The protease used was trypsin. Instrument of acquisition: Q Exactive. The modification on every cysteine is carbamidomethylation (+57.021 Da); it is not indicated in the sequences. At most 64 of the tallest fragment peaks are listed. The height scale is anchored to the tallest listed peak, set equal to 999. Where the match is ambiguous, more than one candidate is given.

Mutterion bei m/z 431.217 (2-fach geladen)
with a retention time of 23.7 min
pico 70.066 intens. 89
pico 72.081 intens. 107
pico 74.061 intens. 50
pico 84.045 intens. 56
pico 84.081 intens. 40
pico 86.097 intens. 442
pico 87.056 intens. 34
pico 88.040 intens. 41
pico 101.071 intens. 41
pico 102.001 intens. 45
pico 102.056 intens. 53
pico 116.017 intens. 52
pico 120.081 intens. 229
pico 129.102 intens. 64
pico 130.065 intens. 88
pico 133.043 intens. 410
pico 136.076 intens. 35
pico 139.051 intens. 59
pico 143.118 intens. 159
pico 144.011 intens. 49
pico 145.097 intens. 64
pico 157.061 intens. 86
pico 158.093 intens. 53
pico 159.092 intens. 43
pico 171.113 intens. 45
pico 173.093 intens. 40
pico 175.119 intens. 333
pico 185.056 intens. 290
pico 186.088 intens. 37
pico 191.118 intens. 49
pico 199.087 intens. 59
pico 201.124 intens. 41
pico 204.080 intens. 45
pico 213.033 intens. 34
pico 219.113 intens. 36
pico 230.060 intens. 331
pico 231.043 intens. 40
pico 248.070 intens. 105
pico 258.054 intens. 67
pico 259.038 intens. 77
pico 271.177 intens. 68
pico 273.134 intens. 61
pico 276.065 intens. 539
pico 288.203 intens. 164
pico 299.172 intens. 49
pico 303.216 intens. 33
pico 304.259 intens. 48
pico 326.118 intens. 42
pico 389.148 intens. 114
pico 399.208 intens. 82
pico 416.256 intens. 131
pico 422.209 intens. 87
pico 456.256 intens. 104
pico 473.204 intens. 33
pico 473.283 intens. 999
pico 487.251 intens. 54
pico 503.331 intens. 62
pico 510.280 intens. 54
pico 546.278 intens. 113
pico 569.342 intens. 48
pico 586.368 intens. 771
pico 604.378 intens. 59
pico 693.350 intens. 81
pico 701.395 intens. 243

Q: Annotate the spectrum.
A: {"175.119": "y(1) +R", "288.203": "y(2) +L", "473.283": "y(4) +GQ", "586.368": "y(5) +L", "701.395": "y(6) +D", "276.065": "b(2) +CD", "389.148": "b(3) +L", "158.093": "y(1)-NH3", "271.177": "y(2)-NH3", "456.256": "y(4)-NH3", "569.342": "y(5)-NH3", "258.054": "b(2)-H2O", "133.043": "a(1)", "248.070": "a(2)", "422.209": "parent-H2O 2+", "143.118": "LG-CO internal", "171.113": "LG internal", "186.088": "GQ internal", "299.172": "LGQ internal", "84.045": "imm. Q-NH3", "86.097": "imm. L/I", "88.040": "imm. D", "101.071": "imm. Q"}

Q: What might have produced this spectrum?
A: CDLGQLR
Posterior probability: 99%
Other contenders: none

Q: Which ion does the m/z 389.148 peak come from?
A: The m/z 389.148 peak is b(3), meaning the first 3 residues (CDL), charge 1+.

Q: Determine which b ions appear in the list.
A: b2 and b3.

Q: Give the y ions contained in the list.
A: y1, y2, y4, y5 and y6.